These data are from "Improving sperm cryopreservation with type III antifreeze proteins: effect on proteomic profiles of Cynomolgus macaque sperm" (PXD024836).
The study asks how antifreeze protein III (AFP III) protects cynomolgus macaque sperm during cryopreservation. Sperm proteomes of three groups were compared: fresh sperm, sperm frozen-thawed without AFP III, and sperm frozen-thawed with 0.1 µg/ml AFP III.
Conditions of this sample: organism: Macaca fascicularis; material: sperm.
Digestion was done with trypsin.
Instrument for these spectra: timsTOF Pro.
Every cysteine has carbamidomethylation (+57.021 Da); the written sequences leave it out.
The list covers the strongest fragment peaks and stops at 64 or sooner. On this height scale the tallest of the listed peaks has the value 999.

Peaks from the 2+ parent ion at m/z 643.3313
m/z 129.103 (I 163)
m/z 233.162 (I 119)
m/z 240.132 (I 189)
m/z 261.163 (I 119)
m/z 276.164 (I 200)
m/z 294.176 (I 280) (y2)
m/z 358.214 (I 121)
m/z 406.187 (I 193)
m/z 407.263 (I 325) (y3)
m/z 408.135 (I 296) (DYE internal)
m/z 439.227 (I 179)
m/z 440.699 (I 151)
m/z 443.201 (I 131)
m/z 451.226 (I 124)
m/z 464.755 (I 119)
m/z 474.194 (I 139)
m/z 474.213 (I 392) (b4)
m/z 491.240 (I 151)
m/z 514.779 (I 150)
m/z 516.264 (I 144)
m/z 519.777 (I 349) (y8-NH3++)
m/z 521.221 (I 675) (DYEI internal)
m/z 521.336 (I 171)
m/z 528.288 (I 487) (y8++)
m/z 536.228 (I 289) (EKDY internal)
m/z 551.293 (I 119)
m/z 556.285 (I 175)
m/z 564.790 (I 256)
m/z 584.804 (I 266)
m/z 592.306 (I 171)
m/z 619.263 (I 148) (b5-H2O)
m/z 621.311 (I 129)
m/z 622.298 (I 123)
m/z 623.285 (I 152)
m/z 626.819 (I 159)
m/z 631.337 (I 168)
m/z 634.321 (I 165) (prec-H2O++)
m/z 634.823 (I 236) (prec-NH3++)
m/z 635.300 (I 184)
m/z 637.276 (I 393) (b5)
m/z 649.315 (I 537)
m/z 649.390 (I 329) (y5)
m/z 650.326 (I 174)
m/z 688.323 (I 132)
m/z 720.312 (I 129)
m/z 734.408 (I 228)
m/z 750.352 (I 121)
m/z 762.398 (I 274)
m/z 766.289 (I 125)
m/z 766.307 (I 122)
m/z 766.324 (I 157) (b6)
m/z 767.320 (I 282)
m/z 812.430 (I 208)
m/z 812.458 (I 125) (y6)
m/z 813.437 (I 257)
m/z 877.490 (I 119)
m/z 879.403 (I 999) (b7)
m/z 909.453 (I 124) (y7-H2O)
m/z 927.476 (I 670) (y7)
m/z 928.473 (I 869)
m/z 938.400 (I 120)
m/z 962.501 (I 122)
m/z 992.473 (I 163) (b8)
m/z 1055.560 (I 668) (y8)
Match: TEKDYEILFK - very strong, 99%
Elemental formula: C60H92N12O19
Monoisotopic mass: 1284.6602 Da
Mass error: -9.4 ppm
Measured neutral mass: 1284.648 Da